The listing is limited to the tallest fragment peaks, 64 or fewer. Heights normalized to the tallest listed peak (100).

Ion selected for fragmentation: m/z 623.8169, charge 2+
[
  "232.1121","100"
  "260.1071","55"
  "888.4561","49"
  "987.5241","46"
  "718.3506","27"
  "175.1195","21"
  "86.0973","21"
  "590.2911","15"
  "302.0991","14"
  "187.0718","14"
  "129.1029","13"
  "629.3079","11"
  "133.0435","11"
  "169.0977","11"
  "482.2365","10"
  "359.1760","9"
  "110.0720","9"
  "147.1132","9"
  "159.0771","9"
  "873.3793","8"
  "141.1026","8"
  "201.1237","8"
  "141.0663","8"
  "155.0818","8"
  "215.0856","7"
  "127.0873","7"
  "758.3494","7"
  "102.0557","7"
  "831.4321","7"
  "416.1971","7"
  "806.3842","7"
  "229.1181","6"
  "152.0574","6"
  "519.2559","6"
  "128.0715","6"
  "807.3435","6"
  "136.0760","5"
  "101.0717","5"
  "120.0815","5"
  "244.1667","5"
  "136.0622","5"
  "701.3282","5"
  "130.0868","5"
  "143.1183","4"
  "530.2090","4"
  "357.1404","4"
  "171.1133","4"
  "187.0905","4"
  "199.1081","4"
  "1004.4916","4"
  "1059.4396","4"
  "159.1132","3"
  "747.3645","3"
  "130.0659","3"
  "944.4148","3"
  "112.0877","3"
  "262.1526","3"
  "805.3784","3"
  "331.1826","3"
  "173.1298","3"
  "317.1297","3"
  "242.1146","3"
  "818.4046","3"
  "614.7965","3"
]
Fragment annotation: 175.12 = y1, 519.26 = y4, 590.29 = y5, 718.35 = y6, 831.43 = y7, 888.46 = y8, 987.52 = y9, 260.11 = b2, 359.18 = b3, 416.20 = b4, 701.33 = y6-NH3, 133.04 = a1, 232.11 = a2, 331.18 = a3, 143.12 = GI-CO internal, 171.11 = GI internal, 86.10 = imm. L/I, 101.07 = imm. Q, 102.06 = imm. E, 112.09 = imm. R-NH3
First choice: C[+57.0215]VVGIQANTER
Confidence: secure, 99%
Alternative assignments: none in contention
Chemical formula: C50H87N17O18S
Error: +4.6 ppm
Explained intensity: 60%
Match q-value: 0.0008
Measured neutral mass: 1245.619 Da
Cleavage: one end was not made by the enzyme

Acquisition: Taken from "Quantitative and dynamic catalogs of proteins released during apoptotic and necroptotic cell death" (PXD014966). Source organism: Homo sapiens. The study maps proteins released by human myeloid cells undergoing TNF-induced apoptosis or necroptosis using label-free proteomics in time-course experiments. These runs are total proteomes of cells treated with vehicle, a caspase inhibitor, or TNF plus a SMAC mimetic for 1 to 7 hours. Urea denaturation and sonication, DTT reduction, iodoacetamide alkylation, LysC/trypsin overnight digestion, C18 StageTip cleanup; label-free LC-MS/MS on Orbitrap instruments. Digestion enzyme: trypsin. The method of fragmentation was HCD.